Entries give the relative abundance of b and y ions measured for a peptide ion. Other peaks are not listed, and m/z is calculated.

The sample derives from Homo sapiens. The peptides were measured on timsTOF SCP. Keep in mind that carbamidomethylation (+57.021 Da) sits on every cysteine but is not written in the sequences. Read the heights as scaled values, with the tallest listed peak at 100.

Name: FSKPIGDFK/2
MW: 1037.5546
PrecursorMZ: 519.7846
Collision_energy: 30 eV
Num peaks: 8
363.203 37 b3
466.230 60 y4
573.340 20 b5
676.366 100 y6
745.388 45 b7
804.461 32 y7
891.493 26 y8
892.456 17 b8

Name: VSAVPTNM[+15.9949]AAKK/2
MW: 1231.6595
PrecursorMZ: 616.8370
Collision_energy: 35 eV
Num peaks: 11
258.145 100 b3
357.213 33 b4
417.282 46 y4
454.266 18 b5
564.317 36 y5
678.360 18 y6
779.408 26 y7
876.461 66 y8
975.529 24 y9
1046.566 14 y10
1133.598 9 y11

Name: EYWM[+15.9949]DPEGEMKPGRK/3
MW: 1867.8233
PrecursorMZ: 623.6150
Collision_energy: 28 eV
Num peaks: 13
293.113 26 b2
451.747 46 y8++
457.288 23 y4
564.795 100 y10++
622.309 76 y11++
626.228 19 b4
695.826 60 y12++
716.424 29 y6
741.255 39 b5
788.866 87 y13++
845.466 22 y7
902.488 14 y8
1128.583 8 y10

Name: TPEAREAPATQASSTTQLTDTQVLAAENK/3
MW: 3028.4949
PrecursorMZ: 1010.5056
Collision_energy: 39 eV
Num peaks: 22
390.198 54 y3
461.235 100 y4
462.233 5 b9++
532.273 88 y5
576.786 57 b11++
612.304 50 b12++
645.357 51 y6
655.820 72 b13++
684.331 45 b6
744.425 25 y7
749.860 34 b15++
755.368 45 b7
766.402 27 y14++
800.384 15 b16++
864.413 36 b17++
872.484 30 y8
920.955 65 b18++
923.458 34 b9
971.479 50 b19++
1143.546 41 b22++
1189.606 24 y11
1193.080 28 b23++

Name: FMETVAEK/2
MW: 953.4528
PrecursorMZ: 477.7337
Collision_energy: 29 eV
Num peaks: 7
279.116 82 b2
347.193 63 y3
446.261 77 y4
547.309 93 y5
676.351 100 y6
807.392 76 y7
808.355 39 b7

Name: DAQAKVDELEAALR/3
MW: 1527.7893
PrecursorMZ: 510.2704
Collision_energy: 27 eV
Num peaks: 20
315.130 49 b3
359.240 65 y3
430.277 66 y4
514.262 78 b5
559.320 71 y5
572.322 85 y10++
607.841 89 y11++
613.330 46 b6
621.304 55 b12++
671.870 55 y12++
672.404 78 y6
707.388 83 y13++
728.357 100 b7
801.446 35 y7
857.400 71 b8
916.473 39 y8
970.484 17 b9
1015.542 39 y9
1099.527 28 b10
1143.637 33 y10

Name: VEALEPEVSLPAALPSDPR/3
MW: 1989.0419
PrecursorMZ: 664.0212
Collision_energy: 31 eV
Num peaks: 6
571.283 56 y5
684.367 60 y6
867.446 98 b8
923.495 100 y9
945.994 29 y18++
1419.773 6 b14

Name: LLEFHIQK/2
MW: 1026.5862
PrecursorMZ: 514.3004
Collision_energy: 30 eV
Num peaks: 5
227.175 97 b2
356.218 52 b3
672.383 49 y5
801.425 100 y6
914.509 82 y7